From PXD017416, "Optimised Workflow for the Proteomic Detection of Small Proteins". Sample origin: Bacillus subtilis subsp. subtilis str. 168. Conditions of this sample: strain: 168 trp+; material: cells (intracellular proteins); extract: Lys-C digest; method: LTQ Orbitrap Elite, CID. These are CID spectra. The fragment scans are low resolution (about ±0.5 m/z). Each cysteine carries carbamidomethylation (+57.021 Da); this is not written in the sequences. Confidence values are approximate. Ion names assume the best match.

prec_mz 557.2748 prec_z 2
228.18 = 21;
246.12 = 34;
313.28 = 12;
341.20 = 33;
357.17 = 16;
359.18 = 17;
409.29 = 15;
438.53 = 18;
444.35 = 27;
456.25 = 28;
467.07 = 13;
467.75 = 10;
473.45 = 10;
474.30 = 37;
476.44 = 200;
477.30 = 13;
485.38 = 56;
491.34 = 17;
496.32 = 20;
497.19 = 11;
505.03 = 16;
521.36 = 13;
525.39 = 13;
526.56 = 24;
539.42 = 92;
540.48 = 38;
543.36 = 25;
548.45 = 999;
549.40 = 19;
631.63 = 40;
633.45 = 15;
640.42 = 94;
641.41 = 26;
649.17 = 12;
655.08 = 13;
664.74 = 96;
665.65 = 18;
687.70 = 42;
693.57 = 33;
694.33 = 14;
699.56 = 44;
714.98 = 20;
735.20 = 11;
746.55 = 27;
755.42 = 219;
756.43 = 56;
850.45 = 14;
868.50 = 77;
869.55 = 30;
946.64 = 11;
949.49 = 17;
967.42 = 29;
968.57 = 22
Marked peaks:
246.12  b3+
341.20  b4-H2O+
456.25  b5-H2O+
474.30  b5+
476.44  y9-H2O++
485.38  y9++
543.36  b6-H2O+
548.45  parent-H2O++
640.42  y6+
641.41  y6+ iso1
755.42  y7+
756.43  y7+ iso1
967.42  b10+
968.57  b10+ iso1
First choice: SGTLDSGSYVK (confident, 99%)
Mods: none | Molecular formula: C47H76N12O19 | Intensity explained: 66% | Cleavages seen: 5 of 10 | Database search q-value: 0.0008 | Source protein: Elongation factor G (fusA, P80868) | Location: 331-341 | Species: Bacillus subtilis | Observed mass: 1112.535 Da | Cleavage: one end was not made by the enzyme | Residues whose order the peaks leave open: S1-G2, S6-V10